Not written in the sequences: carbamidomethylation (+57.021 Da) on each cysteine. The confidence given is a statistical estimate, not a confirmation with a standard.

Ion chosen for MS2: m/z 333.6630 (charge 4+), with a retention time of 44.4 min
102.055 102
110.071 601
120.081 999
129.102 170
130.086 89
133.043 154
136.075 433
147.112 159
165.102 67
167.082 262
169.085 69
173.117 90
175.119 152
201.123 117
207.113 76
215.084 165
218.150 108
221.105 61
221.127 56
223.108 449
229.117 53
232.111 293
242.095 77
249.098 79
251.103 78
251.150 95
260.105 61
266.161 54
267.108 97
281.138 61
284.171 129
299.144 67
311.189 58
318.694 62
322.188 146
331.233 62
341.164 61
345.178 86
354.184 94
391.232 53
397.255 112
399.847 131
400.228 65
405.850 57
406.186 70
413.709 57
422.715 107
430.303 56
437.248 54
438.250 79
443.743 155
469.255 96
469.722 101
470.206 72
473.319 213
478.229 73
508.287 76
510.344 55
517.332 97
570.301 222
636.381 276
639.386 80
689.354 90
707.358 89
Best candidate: VCVEHHTFFR
Chance of being right: 99%
Alternatives: none close
Modified residues: only the fixed ones
Chemical formula: C60H86N18O15S
Monoisotopic mass: 1330.6241 Da
Error: -0.9 ppm
Intensity explained: 42%
Bonds covered: 7 of 9
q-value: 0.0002
Measured neutral mass: 1330.623 Da
Assignments: F immonium = 120.081; H immonium = 110.071; a2 = 232.111; y4 = 570.301; C(cam) immonium = 133.043; y1 = 175.119; y2 = 322.188; y6++ = 422.715; E immonium = 102.055; y3 = 469.255; y5++ = 354.184; y5-H2O = 689.354; y5 = 707.358; y5-H2O++ = 345.178; b2-H2O = 242.095; y7-H2O++ = 478.229; b4-H2O = 470.206; b2 = 260.105; b3-H2O = 341.164; y6-H2O++ = 413.709

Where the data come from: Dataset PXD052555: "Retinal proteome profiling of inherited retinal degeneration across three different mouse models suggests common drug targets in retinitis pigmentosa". Species sampled: Mus musculus. Sample conditions: material: retina; genotype: Pde6b rd10 homozygous; health: retinitis pigmentosa model; time: postnatal day 38; setting: dark rearing to postnatal day 28, then cyclic light rearing for 9 days; sex: male. The protease here was trypsin. MS/MS on Q Exactive, fragmentation by HCD.